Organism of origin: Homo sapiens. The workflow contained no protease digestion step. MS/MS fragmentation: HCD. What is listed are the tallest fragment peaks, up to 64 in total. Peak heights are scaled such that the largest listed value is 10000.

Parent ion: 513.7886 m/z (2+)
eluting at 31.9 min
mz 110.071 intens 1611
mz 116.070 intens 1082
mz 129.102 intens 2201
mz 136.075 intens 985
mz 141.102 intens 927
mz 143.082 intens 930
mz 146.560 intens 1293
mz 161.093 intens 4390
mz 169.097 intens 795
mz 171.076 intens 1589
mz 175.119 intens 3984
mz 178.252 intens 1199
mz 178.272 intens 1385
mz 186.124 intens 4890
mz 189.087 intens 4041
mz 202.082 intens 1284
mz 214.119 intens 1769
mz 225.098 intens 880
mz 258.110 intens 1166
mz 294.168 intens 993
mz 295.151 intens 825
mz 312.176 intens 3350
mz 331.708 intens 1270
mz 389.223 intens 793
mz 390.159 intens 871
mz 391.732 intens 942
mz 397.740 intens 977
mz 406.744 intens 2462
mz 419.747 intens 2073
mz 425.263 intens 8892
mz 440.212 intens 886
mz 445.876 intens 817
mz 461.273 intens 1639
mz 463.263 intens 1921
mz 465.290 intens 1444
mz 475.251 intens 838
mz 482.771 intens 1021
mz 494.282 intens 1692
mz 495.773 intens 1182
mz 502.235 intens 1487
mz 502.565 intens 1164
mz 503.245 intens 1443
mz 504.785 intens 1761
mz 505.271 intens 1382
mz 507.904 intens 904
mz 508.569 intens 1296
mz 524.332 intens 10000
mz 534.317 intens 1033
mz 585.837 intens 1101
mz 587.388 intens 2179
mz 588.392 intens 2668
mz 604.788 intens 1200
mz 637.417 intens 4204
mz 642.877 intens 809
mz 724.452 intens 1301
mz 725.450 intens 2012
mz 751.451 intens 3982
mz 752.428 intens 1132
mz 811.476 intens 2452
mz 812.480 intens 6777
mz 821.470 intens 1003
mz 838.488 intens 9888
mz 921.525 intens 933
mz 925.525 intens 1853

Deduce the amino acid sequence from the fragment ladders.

Precursor neutral mass is 1025.563 Da (m/z 513.7886, charge state 2+).

y ions, from the C-terminus, starting at water plus a proton (19.018):
y1 175.119: +156.101 = R
y2 312.176: +137.057 = H
y3 425.263: +113.087 = L/I
y4 524.332: +99.069 = V
y5 637.417: +113.085 = L/I
y6 751.451: +114.034 = N
y7 838.488: +87.037 = S
y8 925.525: +87.037 = S
MH+ minus the last y ion: 101.04 = T

b ions: N-terminus first, starting mass one proton (1.007):
b2 189.087: +188.080 = a gap (could be G + M, or S + T, in either order)
b4 390.159: +201.072 = a gap (could be N + S, in either order)
b5 503.245: +113.086 = L/I

The peptide TSSNLVIHR is the match, with a theoretical mass of 1025.562 Da. Note that the steps do not separate L from I.

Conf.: very strong, 99%
Fragment ions: y1 at 175.119, y2 at 312.176, y3 at 425.263, y4 at 524.332, y5 at 637.417, y6 at 751.451, y7 at 838.488, y7 2+ at 419.747, y8 at 925.525, y8 2+ at 463.263, b2 at 189.087, b4 at 390.159, b5 at 503.245, y2-H2O at 294.168, y2-NH3 at 295.151, y7-NH3 at 821.470, b2-H2O at 171.076, b3-H2O at 258.110, a2 at 161.093, a5 at 475.251, precursor-H2O 2+ at 504.785, precursor-NH3 2+ at 505.271, int SN at 202.082, imm(H) at 110.071